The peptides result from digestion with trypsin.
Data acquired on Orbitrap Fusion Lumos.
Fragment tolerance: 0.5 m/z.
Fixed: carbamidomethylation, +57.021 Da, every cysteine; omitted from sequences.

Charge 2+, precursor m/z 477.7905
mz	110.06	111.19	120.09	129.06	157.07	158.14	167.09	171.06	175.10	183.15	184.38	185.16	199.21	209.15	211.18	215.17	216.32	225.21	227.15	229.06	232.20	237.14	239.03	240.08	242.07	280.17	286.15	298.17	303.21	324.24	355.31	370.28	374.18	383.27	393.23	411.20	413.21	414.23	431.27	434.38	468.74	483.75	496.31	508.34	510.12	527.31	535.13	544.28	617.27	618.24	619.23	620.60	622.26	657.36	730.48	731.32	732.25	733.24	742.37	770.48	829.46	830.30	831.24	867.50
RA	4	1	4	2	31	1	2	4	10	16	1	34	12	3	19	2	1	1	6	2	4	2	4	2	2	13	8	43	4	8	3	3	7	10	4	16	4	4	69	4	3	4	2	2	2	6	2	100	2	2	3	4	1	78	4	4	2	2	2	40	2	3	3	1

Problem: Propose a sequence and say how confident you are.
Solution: SPLLLGAQR
ID confidence: very high

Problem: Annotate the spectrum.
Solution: a2 at 157.07, y1 at 175.10, b2 at 185.16, b3-18 at 280.17, y2-17 at 286.15, b3 at 298.17, y2 at 303.21, y3 at 374.18, a4 at 383.27, b4-18 at 393.23, b4 at 411.20, y4-18 at 413.21, y4 at 431.27, y8^2 at 434.38, parent-18^2 at 468.74, y5-17 at 527.31, y5 at 544.28, y6 at 657.36, y7 at 770.48

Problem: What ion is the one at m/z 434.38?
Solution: The annotation at m/z 434.38 is y8^2, which stands for the last 8 residues (PLLLGAQR), charge 2+.

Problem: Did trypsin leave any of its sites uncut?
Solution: None present.

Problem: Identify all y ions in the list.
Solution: y1, y2, y3, y4, y5, y6, y7 and y8.